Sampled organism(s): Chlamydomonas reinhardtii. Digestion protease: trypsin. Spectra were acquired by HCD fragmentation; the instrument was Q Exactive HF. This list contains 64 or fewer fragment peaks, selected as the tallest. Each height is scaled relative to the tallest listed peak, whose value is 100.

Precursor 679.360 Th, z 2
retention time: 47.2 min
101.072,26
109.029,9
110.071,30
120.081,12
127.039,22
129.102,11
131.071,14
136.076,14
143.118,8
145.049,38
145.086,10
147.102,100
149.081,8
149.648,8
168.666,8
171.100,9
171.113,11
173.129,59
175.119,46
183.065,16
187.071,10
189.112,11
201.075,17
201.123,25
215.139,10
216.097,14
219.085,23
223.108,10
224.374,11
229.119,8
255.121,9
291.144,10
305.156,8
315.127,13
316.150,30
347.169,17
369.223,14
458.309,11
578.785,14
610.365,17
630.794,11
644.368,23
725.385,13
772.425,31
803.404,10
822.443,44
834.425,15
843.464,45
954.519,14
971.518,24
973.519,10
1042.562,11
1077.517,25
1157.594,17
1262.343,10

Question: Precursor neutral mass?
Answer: The value is 1356.705 Da, the product of (m/z − 1.00728) and 2.

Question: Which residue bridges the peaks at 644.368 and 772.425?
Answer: For a gap of 128.057, the match is glutamine (Q), with residue mass 128.059.

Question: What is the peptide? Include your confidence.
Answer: SLDAQAQGEAVIR
Estimated confidence: 99%
Could also be: none in contention

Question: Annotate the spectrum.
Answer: y1 = 175.119, y4 = 458.309, y6 = 644.368, y7 = 772.425, y8 = 843.464, y9 = 971.518, y10 = 1042.562, y11 = 1157.594, b2 = 201.123, b3 = 316.150, y9-NH3 = 954.519, a2 = 173.129, DAQ internal = 315.127, immonium Q = 101.072

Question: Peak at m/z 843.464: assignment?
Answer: The peak at m/z 843.464 belongs to y8, i.e. the last 8 residues (AQGEAVIR), charge 1+.

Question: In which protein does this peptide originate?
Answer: Cytoplasmic dynein 2 heavy chain 1 (DHC1B, Q9SMH5), residues 1309 to 1321; number of other genes with the same peptide: 1.

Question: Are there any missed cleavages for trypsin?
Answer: No missed sites.